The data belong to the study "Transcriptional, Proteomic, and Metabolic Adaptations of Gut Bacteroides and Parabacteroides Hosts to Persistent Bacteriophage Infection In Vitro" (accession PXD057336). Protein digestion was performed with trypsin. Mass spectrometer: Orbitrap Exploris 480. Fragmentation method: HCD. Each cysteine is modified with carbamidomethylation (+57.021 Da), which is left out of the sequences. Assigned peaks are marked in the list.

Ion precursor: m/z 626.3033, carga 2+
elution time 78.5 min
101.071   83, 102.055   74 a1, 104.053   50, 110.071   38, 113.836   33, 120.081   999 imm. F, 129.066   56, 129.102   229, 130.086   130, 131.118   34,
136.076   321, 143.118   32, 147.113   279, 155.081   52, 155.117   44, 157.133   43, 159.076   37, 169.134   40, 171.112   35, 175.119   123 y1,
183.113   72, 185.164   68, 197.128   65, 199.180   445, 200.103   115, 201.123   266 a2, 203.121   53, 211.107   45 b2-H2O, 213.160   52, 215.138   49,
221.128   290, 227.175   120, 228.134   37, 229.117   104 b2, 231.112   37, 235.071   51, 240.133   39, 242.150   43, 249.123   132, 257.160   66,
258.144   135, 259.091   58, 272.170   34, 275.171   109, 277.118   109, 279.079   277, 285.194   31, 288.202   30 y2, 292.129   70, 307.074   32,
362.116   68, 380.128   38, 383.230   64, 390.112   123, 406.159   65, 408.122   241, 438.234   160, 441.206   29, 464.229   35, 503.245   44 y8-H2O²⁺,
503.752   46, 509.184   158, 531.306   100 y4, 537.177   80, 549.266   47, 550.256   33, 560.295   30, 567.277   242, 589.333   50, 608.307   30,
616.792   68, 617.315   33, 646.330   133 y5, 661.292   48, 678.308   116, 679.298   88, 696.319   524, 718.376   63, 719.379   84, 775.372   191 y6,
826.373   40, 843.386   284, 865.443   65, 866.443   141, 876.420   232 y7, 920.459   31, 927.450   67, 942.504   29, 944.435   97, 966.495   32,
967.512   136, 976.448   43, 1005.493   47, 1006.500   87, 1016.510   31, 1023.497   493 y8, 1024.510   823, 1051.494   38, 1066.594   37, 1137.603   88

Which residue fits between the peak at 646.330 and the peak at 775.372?
That is a gap of 129.042, so it matches glutamate (E) (residue mass 129.043).

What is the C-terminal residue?
Arginine, i.e. R.

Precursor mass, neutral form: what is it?
The value is 1250.592 Da, the product of (m/z − 1.00728) and 2.

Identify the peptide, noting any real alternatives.
EVFTEDGWLR - 99%

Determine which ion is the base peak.
m/z 120.081 corresponds to imm. F, i.e. the immonium ion of phenylalanine.

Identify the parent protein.
Long-chain-fatty-acid--CoA ligase (BT_2154, Q8A5T4, Bacteroides thetaiotaomicron), residues 418 to 427; it is shared, with other genes numbering 4.

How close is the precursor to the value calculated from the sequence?
From the calculated m/z, 626.3039, an error of -0.9 ppm follows.

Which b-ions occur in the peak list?
b2.